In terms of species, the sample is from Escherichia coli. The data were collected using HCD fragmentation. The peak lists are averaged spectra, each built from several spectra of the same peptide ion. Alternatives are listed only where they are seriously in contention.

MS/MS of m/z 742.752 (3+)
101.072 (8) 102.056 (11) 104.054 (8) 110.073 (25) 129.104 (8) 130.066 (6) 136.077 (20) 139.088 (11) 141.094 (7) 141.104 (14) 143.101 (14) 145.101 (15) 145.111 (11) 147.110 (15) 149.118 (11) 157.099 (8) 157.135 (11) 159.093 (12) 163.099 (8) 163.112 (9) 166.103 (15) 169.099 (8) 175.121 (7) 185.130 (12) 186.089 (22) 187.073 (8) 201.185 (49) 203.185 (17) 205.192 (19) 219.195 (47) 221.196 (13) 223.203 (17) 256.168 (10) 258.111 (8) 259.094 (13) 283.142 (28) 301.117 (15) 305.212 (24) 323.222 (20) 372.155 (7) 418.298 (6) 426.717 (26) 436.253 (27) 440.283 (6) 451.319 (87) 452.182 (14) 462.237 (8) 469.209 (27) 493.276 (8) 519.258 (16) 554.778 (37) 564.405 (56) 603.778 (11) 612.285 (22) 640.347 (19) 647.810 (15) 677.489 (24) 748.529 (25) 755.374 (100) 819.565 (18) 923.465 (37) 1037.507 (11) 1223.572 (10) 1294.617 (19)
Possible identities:
1. [+304.2054]-MGFDPANADALAALLK[+304.2054] (high)
Mods: an iTRAQ 8-plex tag on the N-terminus and an iTRAQ 8-plex tag on K16 | Calculated mass: 2225.2339 Da | Matched intensity: 46% | Backbone bonds with an ion: 13 of 15 | Species: Escherichia coli
Peak labels:
M immonium 104.054
ALA internal 256.168
ADA internal 258.111
PAN internal 283.142
NAD internal 301.117
intact tag 305.212
ANAD internal 372.155
b(1) 436.253
y(1) 451.319
PANAD internal 469.209
b(2) 493.276
y(2) 564.405
b(3) 640.347
y(3) 677.489
y(4) 748.529
b(4) 755.374
y(5) 819.565
b(6) 923.465
b(7) 1037.507
b(9) 1223.572
b(10) 1294.617